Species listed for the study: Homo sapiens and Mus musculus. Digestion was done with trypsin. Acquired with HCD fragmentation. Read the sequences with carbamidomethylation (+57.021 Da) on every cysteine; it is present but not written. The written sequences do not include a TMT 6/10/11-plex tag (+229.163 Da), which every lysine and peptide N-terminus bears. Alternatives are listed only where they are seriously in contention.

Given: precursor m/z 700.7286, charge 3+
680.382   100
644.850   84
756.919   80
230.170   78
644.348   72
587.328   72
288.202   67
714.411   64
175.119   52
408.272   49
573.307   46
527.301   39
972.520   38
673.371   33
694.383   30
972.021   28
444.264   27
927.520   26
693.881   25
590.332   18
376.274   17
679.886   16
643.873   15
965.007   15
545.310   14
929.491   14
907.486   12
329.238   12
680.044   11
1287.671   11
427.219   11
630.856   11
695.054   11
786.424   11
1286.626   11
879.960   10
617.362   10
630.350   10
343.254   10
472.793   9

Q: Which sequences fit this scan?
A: IKDENDNVPSIEIR (very high)

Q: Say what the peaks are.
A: {"644.850": "b_7^2+ 13C", "230.170": "intact tag", "644.348": "b_7^2+", "587.328": "b_6^2+", "288.202": "y_2", "714.411": "y_6", "175.119": "y_1", "408.272": "b_3^2+", "694.383": "b_8^2+ 13C", "927.520": "y_8", "693.881": "b_8^2+", "427.219": "int PSIE", "695.054": "prec-NH3^3+", "617.362": "y_5", "343.254": "b_1", "472.793": "b_4^2+"}